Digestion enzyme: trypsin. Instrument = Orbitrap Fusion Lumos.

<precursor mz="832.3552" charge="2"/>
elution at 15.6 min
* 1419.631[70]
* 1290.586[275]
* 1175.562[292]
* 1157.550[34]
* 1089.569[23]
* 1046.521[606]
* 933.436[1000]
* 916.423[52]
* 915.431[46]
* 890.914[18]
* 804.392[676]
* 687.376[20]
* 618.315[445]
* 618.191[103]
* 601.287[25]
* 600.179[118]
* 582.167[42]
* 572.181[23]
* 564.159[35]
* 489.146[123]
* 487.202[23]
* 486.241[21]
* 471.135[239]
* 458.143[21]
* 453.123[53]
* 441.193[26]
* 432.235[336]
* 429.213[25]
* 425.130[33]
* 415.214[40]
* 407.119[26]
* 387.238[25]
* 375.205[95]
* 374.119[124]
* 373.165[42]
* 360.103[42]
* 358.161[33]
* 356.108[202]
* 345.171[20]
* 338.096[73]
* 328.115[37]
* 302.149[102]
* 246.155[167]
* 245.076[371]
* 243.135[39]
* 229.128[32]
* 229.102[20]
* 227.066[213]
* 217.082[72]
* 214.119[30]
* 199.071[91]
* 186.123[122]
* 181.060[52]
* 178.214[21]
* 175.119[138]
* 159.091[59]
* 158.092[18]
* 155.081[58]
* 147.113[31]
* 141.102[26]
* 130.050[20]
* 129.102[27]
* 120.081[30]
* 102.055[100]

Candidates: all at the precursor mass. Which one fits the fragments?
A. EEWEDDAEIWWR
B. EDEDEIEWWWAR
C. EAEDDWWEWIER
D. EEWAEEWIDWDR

B (EDEDEIEWWWAR). Per candidate, the matched b and y ions number 1 for A, 14 for B, 1 for C and 1 for D.

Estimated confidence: 99%
Explained peaks:
a1: 102.055
y1-NH3: 158.092
imm W: 159.091
y1: 175.119
a2: 217.082
b2-H2O: 227.066
y2-NH3: 229.128
internal EI: 243.135
b2: 245.076
y2: 246.155
internal WW-CO: 345.171
b3-H2O: 356.108
internal DEI: 358.161
internal DED: 360.103
internal WW: 373.165
b3: 374.119
internal IEW: 429.213
y3: 432.235
b4-H2O: 471.135
internal EDEI: 487.202
b4: 489.146
b5-H2O: 600.179
y4-NH3: 601.287
b5: 618.191
y4: 618.315
y5: 804.392
y6-H2O: 915.431
y6: 933.436
y7: 1046.521
y8-H2O: 1157.550
y8: 1175.562
y9: 1290.586
y10: 1419.631